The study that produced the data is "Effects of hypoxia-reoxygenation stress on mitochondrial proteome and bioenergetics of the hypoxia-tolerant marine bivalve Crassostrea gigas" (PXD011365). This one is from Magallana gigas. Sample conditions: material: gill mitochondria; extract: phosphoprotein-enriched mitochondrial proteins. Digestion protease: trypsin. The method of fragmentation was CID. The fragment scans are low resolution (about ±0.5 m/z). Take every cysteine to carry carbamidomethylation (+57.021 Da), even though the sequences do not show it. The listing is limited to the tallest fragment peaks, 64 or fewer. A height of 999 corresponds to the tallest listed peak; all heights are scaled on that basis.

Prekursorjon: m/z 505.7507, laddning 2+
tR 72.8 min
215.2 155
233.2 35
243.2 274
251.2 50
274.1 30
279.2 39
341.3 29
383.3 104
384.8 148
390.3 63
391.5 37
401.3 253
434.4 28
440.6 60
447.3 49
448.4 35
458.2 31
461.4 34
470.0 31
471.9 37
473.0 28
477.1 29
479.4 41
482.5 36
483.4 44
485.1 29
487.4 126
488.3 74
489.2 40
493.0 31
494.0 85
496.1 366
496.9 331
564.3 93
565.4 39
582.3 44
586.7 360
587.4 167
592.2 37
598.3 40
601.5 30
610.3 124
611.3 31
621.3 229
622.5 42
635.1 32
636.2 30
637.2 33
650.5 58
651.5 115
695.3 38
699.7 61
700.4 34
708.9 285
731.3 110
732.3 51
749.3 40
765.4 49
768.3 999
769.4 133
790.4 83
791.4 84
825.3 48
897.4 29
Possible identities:
#1 LEFGYPER, very high
Elemental formula: C47H67N11O14
Monoisotopic mass: 1009.4869 Da
Precursor mass error: -0.0 ppm
Bond coverage: 5 of 7
Stretches of unproven order: P6-R8
Explained peaks: 401.3 y(3), 564.3 y(4), 621.3 y(5), 768.3 y(6), 384.8 y(6) 2+, 897.4 y(7), 243.2 b(2), 390.3 b(3), 447.3 b(4), 610.3 b(5), 592.2 b(5)-H2O, 215.2 a(2), 582.3 a(5), 496.9 precursor-H2O 2+, 565.4 y(4) 13C, 611.3 b(5) 13C, 622.5 y(5) 13C, 769.4 y(6) 13C